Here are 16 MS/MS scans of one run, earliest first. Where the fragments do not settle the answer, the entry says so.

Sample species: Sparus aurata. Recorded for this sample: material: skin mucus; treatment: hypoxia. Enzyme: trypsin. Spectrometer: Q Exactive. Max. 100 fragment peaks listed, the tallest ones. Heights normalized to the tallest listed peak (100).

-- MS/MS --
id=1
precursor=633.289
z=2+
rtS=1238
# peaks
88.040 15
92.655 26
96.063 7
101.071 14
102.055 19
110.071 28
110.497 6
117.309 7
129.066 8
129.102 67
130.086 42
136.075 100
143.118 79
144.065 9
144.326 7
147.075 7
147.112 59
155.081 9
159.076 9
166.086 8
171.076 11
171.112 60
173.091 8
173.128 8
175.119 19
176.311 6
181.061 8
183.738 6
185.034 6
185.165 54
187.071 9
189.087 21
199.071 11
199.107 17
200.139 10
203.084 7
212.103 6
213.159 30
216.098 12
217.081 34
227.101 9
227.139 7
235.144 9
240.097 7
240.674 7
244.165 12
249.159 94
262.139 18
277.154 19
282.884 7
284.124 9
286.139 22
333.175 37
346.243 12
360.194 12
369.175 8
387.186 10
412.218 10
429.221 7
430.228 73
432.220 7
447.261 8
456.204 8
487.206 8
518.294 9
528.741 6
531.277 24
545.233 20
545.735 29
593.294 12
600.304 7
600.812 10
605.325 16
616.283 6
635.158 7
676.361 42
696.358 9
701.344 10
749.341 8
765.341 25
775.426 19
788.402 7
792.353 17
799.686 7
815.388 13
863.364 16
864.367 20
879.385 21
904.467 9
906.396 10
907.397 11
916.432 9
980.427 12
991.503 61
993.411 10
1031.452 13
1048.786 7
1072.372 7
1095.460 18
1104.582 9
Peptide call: VADTNGDM(+15.99)IADK, high, 99%
Matched intensity: 30%
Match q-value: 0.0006
Matched peaks:
y1 147.112
y2 262.139
y3 333.175
y5 593.294
y7 765.341
y8 879.385
y9 980.427
y10 1095.460
b2 171.112
b3 286.139
b4 387.186
y1-18 129.102
y1-17 130.086
y7-64 701.344
y8-64 815.388
y9-64 916.432
b4-18 369.175
a2 143.118
immonium D 88.040

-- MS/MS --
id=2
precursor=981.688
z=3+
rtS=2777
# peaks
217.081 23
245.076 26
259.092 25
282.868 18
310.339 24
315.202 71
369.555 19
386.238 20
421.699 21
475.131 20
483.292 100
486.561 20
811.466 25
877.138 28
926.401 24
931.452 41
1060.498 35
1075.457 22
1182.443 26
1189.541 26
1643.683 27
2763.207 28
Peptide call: EESEDEDDDDEDDSEEEMDTTPAPAK, fairly high, 90%
Matched intensity: 58%
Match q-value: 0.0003
Matched peaks:
y3 315.202
y4 386.238
y5 483.292
y9 931.452
y10 1060.498
y11 1189.541
b2 259.092
int(ES) 217.081
int(ED) 245.076
int(DEDD) 475.131

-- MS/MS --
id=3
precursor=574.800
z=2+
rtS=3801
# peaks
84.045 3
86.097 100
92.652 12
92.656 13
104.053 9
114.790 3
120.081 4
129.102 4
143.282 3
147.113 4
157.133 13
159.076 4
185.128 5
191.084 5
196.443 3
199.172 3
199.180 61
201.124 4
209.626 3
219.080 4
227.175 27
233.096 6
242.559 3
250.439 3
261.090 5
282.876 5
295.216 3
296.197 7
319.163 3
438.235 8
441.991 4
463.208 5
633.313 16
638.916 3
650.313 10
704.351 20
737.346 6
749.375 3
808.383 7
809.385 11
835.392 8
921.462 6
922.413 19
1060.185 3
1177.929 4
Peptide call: LLSMAGIQC(+57.02)R, high, 99%
Matched intensity: 59%
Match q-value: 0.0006
Matched peaks:
y3 463.208
y5 633.313
y6 704.351
y7 835.392
b2 227.175
b3-18 296.197
a2 199.180
int(SM-28) 191.084
int(LS) 201.124
int(SM) 219.080
immonium Q-17 84.045
immonium L/I 86.097
immonium M 104.053
Apparently also in the isolation window: LLLASPDAGYK/2 at m/z 574.32, with y1 147.113, y4 438.235, y6 650.313, y7 737.346, y8 808.383, y9 921.462

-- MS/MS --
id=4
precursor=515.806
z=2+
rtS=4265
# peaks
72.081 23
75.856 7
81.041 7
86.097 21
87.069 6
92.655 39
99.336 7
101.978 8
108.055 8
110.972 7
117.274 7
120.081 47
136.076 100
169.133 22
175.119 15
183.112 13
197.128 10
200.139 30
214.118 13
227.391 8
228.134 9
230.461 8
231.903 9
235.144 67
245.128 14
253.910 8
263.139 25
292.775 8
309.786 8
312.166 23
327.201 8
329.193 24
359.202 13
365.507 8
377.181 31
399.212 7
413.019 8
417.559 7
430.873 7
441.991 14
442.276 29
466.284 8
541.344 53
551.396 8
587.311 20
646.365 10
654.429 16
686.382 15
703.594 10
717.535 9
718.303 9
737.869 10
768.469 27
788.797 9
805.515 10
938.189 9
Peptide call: YVNIVIPGR, high, 99%
Matched intensity: 55%
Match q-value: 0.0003
Matched peaks:
y1 175.119
y3 329.193
y4 442.276
y5 541.344
y6 654.429
y7 768.469
b2 263.139
b3 377.181
y3-17 312.166
b2-18 245.128
a2 235.144
int(NI-28) 200.139
int(VN) 214.118
int(NI) 228.134
int(VNI) 327.201
immonium V 72.081
immonium L/I 86.097
immonium Y 136.076

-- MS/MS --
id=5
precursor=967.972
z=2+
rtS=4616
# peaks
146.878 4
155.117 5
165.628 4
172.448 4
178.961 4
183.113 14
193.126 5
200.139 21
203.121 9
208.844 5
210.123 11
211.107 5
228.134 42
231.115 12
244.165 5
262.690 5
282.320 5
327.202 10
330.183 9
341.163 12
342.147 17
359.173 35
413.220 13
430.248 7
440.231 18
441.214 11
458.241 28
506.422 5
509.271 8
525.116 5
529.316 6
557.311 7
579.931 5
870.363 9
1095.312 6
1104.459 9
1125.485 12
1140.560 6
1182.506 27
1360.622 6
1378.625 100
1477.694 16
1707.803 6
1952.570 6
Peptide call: QVMVVPVGPTC(+57.02)EEYAQK, fairly high, 90%
Matched intensity: 76%
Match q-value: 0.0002
Matched peaks:
y4 509.271
y9 1125.485
y10 1182.506
y12 1378.625
y13 1477.694
y15 1707.803
b2 228.134
b3 359.173
b4 458.241
b5 557.311
y12-18 1360.622
b2-18 210.123
b2-17 211.107
b3-18 341.163
b3-17 342.147
b4-18 440.231
b4-17 441.214
a2 200.139
a4 430.248
a5 529.316
int(VM-28) 203.121
int(VM) 231.115
int(VMV) 330.183

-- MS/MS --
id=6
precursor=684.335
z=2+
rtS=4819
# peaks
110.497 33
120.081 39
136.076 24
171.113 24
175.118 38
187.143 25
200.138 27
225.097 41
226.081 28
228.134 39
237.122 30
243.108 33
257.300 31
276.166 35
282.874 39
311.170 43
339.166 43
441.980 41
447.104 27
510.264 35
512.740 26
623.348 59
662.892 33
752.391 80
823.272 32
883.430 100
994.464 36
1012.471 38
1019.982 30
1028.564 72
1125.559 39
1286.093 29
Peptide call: QNLEMEIATYR, high, 99%
Matched intensity: 53%
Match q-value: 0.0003
Matched peaks:
y1 175.118
y4 510.264
y5 623.348
y6 752.391
y7 883.430
y8 1012.471
y9 1125.559
b2 243.108
y8-18 994.464
b2-18 225.097
b2-17 226.081
b3-17 339.166
int(NL-28) 200.138
int(NL) 228.134
immonium Y 136.076

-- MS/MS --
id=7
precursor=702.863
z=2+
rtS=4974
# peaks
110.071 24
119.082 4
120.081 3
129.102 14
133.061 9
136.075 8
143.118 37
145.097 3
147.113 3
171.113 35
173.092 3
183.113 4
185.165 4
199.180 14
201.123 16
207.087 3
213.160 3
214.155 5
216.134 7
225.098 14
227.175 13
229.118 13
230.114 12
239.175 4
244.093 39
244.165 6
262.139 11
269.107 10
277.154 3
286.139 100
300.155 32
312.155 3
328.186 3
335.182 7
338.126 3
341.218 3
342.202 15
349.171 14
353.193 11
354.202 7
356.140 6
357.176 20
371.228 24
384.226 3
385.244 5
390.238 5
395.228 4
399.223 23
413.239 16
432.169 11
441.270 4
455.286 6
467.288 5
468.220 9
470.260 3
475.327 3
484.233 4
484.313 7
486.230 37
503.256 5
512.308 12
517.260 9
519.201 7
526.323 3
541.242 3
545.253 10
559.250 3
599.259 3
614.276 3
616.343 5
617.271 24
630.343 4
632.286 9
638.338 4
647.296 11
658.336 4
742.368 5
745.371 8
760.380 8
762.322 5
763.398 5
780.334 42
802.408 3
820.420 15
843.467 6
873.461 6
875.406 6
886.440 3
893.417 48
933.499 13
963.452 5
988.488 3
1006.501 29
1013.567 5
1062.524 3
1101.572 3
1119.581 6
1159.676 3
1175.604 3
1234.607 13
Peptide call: VADLLLYMHSKD, high, 99%
Matched intensity: 69%
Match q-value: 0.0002
Matched peaks:
y2 262.139
y3 349.171
y4 486.230
y5 617.271
y6 780.334
y7 893.417
y8 1006.501
y9 1119.581
y10 1234.607
b2 171.113
b3 286.139
b4 399.223
b5 512.308
y4-18 468.220
y5-18 599.259
y6-18 762.322
y7-18 875.406
y8-18 988.488
y9-18 1101.572
a2 143.118
a4 371.228
a5 484.313
int(LL-28) 199.180
int(DL-28) 201.123
int(HS-18) 207.087
int(SK) 216.134
int(HS) 225.098
int(LL) 227.175
int(DL) 229.118
int(MH) 269.107
int(LY) 277.154
int(ADL) 300.155
int(HSK-18) 335.182
int(MHS-18) 338.126
int(DLL) 342.202
int(HSK) 353.193
int(MHS) 356.140
int(LLY) 390.238
int(ADLL) 413.239
int(YMH) 432.169
int(DLLL) 455.286
int(MHSK) 484.233
int(YMHS) 519.201
int(LYMH) 545.253
immonium H 110.071
immonium Y 136.075

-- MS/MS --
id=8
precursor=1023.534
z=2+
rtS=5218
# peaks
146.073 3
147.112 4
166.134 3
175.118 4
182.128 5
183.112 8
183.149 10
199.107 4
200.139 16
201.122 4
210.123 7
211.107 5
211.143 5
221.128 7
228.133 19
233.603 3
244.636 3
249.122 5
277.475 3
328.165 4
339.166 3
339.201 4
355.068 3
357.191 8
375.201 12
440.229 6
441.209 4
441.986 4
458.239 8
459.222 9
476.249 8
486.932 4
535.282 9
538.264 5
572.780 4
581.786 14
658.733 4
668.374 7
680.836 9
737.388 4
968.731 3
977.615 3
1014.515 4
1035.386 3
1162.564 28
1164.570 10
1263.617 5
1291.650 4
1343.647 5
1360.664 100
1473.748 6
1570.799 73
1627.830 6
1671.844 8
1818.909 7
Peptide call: QVFTPLPTPSVNTESSVSR, high, 99%
Matched intensity: 79%
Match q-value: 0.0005
Matched peaks:
y1 175.118
y5 535.282
y11 1162.564
y11(2+) 581.786
y12 1263.617
y13 1360.664
y13(2+) 680.836
y14 1473.748
y15 1570.799
y16 1671.844
y17 1818.909
b2 228.133
b3 375.201
b4 476.249
y11-18(2+) 572.780
y13-17 1343.647
b2-18 210.123
b2-17 211.107
b3-18 357.191
b4-18 458.239
b4-17 459.222
b6-18 668.374
a2 200.139
parent-18(2+) 1014.515
int(PL-28) 183.149
int(TP) 199.107
int(PL) 211.143
int(FT-28) 221.128
int(FT) 249.122

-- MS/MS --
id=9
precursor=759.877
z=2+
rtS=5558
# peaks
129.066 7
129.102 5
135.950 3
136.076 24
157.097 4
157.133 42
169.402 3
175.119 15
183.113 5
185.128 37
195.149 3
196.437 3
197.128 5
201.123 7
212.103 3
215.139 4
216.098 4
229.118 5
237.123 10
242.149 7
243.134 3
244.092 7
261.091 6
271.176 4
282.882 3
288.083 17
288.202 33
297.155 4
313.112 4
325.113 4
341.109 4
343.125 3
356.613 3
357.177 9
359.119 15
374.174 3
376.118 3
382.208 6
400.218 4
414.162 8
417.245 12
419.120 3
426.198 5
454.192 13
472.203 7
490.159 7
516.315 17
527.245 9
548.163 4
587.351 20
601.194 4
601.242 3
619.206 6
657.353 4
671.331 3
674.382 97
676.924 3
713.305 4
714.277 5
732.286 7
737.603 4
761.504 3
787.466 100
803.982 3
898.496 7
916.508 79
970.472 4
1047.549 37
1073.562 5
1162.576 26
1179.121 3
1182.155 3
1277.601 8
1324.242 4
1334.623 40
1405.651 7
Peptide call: LAGDDMEISAVELR, high, 99%
Matched intensity: 80%
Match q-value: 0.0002
Matched peaks:
y1 175.119
y2 288.202
y3 417.245
y4 516.315
y5 587.351
y6 674.382
y7 787.466
y8 916.508
y9 1047.549
y10 1162.576
y11 1277.601
y12 1334.623
y13 1405.651
b2 185.128
b3 242.149
b4 357.177
b5 472.203
b7 732.286
y2-17 271.176
y3-17 400.218
y6-17 657.353
y8-18 898.496
b5-18 454.192
b7-18 714.277
a2 157.133
int(AG) 129.066
int(IS-18) 183.113
int(IS) 201.123
int(EI-28) 215.139
int(VE) 229.118
int(EI) 243.134
int(AGD) 244.092
int(ME) 261.091
int(GDD) 288.083
int(AGDD) 359.119
int(MEI) 374.174
int(DME) 376.118
int(GDDM) 419.120

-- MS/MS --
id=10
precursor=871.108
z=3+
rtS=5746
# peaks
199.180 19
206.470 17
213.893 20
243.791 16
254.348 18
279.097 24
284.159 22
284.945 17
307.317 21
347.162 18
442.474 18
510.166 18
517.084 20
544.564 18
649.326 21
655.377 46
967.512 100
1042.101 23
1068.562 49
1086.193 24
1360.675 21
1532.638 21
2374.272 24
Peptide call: YDIPATPAAASPVMSATPSQPLNSPK, low, 60%
Matched peaks:
y6 655.377
y9 967.512
y10 1068.562
b2 279.097
int(SPV) 284.159

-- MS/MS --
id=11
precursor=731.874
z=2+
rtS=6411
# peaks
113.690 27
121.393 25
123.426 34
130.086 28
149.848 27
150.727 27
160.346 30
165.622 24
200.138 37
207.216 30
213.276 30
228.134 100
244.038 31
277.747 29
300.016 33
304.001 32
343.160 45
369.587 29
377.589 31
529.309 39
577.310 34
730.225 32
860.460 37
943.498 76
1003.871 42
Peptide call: NLDIM(+15.99)VTMSPLGR, fairly high, 90%
Matched intensity: 37%
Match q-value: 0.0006
Matched peaks:
y5 529.309
y8 860.460
b2 228.134
b3 343.160
y9-64 943.498
a2 200.138

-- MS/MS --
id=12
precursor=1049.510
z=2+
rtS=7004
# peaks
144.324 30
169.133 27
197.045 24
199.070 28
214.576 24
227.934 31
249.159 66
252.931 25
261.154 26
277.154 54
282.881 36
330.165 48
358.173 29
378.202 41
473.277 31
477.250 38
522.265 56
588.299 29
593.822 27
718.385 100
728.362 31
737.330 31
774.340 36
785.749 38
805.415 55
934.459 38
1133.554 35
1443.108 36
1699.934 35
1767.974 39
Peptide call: LYTLDVMEAQESPVFNNK, fairly high, 90%
Matched intensity: 53%
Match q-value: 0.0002
Matched peaks:
y2 261.154
y4 522.265
y6 718.385
y7 805.415
y8 934.459
y10 1133.554
b2 277.154
b3 378.202
y3-17 358.173
b4-18 473.277
b5-18 588.299
a2 249.159
int(TLD) 330.165

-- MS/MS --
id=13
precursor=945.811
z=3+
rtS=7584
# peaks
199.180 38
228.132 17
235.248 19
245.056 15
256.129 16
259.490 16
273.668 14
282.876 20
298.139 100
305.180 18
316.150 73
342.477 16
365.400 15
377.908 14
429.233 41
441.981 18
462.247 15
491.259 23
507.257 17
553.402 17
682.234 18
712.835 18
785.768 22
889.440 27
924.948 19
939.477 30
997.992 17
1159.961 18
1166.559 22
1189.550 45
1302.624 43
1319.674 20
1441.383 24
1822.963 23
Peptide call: DSIILTNSDPNLHLLGENPSVDWASK, fairly high, 90%
Matched intensity: 46%
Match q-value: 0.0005
Matched peaks:
y3 305.180
y4 491.259
y8 889.440
y11 1189.550
y12 1302.624
b3 316.150
b4 429.233
b3-18 298.139
int(NL) 228.132
int(PNLH) 462.247

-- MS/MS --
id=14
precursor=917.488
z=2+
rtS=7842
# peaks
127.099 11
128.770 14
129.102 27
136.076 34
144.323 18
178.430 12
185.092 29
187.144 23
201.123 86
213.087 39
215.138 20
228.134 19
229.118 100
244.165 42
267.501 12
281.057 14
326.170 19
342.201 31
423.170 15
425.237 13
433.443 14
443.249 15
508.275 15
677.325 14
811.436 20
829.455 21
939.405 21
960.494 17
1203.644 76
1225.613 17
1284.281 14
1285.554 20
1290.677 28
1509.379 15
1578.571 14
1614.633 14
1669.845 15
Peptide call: DILTTSPTAMTITIMPK, fairly high, 90%
Matched intensity: 54%
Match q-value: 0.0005
Matched peaks:
y2 244.165
y11 1203.644
y12 1290.677
b2 229.118
b3 342.201
b4 443.249
y1-18 129.102
b4-18 425.237
b16-18 1669.845
a2 201.123
int(SP) 185.092
int(LT-28) 187.144
int(LT) 215.138

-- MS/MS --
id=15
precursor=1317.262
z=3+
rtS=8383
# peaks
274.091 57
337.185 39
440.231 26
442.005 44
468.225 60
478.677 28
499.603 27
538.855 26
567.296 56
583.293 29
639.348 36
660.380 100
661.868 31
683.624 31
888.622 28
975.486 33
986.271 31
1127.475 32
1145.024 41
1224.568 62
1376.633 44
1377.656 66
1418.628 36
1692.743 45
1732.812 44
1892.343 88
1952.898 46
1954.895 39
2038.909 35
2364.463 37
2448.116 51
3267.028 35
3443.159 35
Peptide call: APPAMVSGGAFEGSQDGPFGHGYGEGISAGADAEDWIVSR, low, 60%
Matched peaks:
y5 660.380
y8 975.486
y13 1376.633
y17 1732.812
y19 1952.898
y24 2448.116
y24(2+) 1224.568
b4 337.185
b5 468.225
b6 567.296
a5 440.231
int(PPAMVS) 583.293

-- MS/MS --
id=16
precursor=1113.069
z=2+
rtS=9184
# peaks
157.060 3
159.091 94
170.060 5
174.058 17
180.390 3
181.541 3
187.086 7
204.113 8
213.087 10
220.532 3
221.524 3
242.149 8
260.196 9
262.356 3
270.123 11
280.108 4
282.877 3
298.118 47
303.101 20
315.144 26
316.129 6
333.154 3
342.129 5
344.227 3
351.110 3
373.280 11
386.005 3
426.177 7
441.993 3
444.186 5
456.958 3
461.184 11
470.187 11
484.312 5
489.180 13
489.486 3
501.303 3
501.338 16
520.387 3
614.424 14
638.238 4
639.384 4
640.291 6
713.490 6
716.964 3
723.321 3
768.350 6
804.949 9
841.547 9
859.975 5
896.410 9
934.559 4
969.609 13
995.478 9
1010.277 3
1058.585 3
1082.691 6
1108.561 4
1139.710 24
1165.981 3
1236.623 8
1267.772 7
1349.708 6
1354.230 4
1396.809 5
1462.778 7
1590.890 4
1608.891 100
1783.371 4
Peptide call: (+42.01)-MEWQPDEQGLQQVLQLLK, high, 99%
Matched intensity: 76%
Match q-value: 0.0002
Matched peaks:
y2 260.196
y3 373.280
y4 501.338
y5 614.424
y6 713.490
y7 841.547
y8 969.609
y9 1082.691
y10 1139.710
y11 1267.772
y12 1396.809
y14 1608.891
y14(2+) 804.949
b1 174.058
b2 303.101
b3 489.180
y4-17 484.312
y14-18 1590.890
y15-18(2+) 859.975
a3 461.184
int(PD) 213.087
int(LQ) 242.149
int(EW-18) 298.118
int(WQ) 315.144
int(EW) 316.129
int(PDE) 342.129
int(EWQ-18) 426.177
int(EWQ) 444.186
int(QPDE) 470.187
int(PDEQGL) 640.291
immonium W 159.091